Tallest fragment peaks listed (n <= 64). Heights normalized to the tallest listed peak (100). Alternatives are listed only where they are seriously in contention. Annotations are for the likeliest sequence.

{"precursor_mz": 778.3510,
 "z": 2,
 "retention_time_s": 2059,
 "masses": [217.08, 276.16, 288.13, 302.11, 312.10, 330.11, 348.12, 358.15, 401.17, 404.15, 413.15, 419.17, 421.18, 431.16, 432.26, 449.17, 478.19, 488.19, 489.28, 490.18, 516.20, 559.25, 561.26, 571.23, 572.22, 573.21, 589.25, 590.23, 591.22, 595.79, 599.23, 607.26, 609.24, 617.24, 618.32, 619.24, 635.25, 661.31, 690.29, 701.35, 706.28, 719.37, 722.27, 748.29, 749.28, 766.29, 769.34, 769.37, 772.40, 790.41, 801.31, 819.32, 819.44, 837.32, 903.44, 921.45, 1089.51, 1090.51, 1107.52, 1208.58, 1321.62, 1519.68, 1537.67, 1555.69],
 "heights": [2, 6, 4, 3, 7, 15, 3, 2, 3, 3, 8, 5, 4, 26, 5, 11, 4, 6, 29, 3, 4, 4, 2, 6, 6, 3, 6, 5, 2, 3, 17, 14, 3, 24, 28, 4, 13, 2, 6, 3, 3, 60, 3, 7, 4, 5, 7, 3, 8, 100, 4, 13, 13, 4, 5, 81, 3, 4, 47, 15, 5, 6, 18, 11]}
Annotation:
276.16: y2 +TR
432.26: y4 +GV
489.28: y5 +G
618.32: y6 +E
719.37: y7 +T
790.41: y8 +A
921.45: y9 +M
1107.52: y10 +W
1208.58: y11 +T
217.08: b2 +ES
348.12: b3 +M
449.17: b4 +T
635.25: b5 +W
766.29: b6 +M
837.32: b7 +A
701.35: y7-H2O
772.40: y8-H2O
903.44: y9-H2O
1089.51: y10-H2O
1090.51: y10-NH3
595.79: y11-H2O++
1321.62: y12-H2O
661.31: y12-H2O++
330.11: b3-H2O
431.16: b4-H2O
617.24: b5-H2O
748.29: b6-H2O
819.32: b7-H2O
421.18: a4
607.26: a5
769.34: p-H2O++
1555.69: p
288.13: TW internal
419.17: MTW internal
Best match: ESMTWMATEGGVTR - 99%
Mods: none
Calculated monoisotopic mass: 1554.6807 Da
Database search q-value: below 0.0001
Protein: Malonyl CoA-acyl carrier protein transacylase (CCNA_01746, A0A0H3C853)
Residues: 262-275
Measured neutral mass: 1554.687 Da
Residues the ladder does not order: E1-S2, G11-V12, T13-R14

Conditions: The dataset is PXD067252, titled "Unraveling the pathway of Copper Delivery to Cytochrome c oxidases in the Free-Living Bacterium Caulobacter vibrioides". Sample organism: Caulobacter vibrioides NA1000. Sample conditions: strain: NA1000; material: whole cells. Protease for the digest: trypsin. Tandem mass spectra were obtained on timsTOF Pro.